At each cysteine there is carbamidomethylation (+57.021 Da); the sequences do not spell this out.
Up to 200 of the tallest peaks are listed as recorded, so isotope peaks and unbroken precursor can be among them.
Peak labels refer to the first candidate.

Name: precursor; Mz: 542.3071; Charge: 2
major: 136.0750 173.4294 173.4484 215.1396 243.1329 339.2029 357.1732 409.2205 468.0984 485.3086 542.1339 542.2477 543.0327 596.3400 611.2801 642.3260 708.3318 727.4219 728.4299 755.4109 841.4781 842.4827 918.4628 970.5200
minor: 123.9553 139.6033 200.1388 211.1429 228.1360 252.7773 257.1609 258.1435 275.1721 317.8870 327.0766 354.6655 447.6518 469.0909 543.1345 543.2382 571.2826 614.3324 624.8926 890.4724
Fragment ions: y2 (275.1721), y4 (485.3086), y6 (727.4219), y7 (841.4781), y8 (970.5200), b2 (243.1329), b3 (357.1732), y2-H2O (257.1609), y2-NH3 (258.1435), y5-H2O (596.3400), a2 (215.1396), int NL-CO (200.1388), int PL (211.1429), int NL (228.1360), int PLQ (339.2029), y6 isotope (728.4299), y7 isotope (842.4827)
Peptide candidates:
1. IENLEPLQK (prob. 0.99)
Modifications: none
Chemical formula: C48H82N12O16
Theoretical neutral mass: 1082.5972 Da
Bond coverage: 5 of 8
From protein: Dynein axonemal assembly factor 1 (Dnaaf1, Q9D2H9)
Neutral mass: 1082.600 Da

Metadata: organism=Mus musculus. Sample details: material: testis lysate; treatment: SLX/SLXL1 antibody immunoprecipitation. The sample was digested using trypsin. The technique used to fragment the peptides was HCD.